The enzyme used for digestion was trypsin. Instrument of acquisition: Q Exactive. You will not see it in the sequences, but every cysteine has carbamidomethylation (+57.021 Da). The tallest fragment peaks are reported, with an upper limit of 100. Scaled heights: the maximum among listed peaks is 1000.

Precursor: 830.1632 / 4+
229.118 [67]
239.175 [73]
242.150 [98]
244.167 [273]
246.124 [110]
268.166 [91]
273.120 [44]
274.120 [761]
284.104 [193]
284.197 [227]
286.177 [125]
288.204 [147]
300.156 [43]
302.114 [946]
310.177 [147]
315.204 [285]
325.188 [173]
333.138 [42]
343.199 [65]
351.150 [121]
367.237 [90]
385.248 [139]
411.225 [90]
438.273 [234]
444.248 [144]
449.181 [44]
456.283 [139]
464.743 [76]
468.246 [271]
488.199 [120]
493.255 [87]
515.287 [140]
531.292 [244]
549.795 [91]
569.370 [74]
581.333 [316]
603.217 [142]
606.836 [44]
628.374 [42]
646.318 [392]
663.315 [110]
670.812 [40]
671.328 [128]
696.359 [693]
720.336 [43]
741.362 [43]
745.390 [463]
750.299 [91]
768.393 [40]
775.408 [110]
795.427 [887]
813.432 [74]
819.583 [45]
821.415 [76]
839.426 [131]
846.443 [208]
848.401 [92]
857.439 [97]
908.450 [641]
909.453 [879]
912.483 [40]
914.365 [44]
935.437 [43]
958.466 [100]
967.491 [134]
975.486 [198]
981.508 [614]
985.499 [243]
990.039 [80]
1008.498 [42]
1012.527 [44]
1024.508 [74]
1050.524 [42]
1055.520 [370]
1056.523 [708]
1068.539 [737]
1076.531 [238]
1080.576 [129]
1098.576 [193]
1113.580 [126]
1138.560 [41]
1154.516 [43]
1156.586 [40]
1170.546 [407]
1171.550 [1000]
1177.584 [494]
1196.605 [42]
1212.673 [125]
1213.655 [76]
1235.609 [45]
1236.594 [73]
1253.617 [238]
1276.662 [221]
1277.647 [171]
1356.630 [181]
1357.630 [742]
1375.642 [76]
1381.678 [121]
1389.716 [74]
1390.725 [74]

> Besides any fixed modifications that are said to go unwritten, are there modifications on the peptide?
No.

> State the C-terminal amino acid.
Lysine (K)

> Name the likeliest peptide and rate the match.
1. GLLTALDEGTANFVKENYGAGQSWVDLGTYK 99%

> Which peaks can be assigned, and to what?
310.177 (y2) | 411.225 (y3) | 468.246 (y4) | 581.333 (y5) | 696.359 (y6) | 795.427 (y7) | 981.508 (y8) | 1068.539 (y9) | 1196.605 (y10) | 1253.617 (y11) | 1381.678 (y13) | 958.466 (y17++) | 1138.560 (y20++) | 284.197 (b3) | 385.248 (b4) | 456.283 (b5) | 569.370 (b6) | 813.432 (b8) | 1156.586 (b12) | 1050.524 (y9-H2O) | 1235.609 (y11-H2O) | 1236.594 (y11-NH3) | 367.237 (b4-H2O) | 438.273 (b5-H2O) | 1024.508 (b20-NH3++) | 268.166 (LTA-H2O internal) | 273.120 (GQS internal) | 286.177 (LTA internal) | 300.156 (ALD internal)
Likely interfering peptide: DWWDFYVDNEIR, charge 2, m/z 829.37; its peaks: 288.204 (y2) | 302.114 (b2) | 531.292 (y4) | 646.318 (y5) | 745.390 (y6) | 908.450 (y7) | 1055.520 (y8) | 1170.546 (y9) | 1356.630 (y10)